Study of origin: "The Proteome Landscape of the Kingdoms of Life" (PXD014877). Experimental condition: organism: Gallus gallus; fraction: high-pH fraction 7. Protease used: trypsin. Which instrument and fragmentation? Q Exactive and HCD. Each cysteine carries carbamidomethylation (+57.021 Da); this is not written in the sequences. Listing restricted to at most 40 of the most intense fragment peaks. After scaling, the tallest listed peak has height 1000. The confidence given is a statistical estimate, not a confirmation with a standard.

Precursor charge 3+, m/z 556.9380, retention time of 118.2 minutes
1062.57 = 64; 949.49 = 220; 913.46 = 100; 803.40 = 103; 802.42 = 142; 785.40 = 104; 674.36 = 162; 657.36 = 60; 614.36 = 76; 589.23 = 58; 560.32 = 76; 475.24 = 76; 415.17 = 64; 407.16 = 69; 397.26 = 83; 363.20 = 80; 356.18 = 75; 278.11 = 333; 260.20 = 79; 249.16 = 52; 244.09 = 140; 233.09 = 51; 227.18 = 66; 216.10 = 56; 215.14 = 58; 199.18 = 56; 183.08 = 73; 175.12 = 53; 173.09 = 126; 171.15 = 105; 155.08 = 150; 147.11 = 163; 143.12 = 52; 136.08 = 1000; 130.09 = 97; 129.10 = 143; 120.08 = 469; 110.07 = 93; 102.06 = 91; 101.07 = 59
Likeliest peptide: EAYNELFQNYHIK
Assignment confidence: 99%
Not ruled out: none
PTMs: none
Formula: C77H109N19O23
Monoisotopic mass: 1667.7944 Da
Mass error: -1.3 ppm
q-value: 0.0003
Residues the ladder does not order: E1-E5
Interpreted peaks:
101.07 imm. Q
102.06 a1
110.07 imm. H
120.08 imm. F
129.10 y1-H2O
130.09 y1-NH3
136.08 imm. Y
147.11 y1
173.09 a2
183.08 b2-H2O
216.10 internal NE-CO
244.09 internal NE
260.20 y2
278.11 internal YN
397.26 y3
407.16 internal YNE
560.32 y4
589.23 b5-H2O
674.36 y5
785.40 y6-NH3
802.42 y6
949.49 y7
1062.57 y8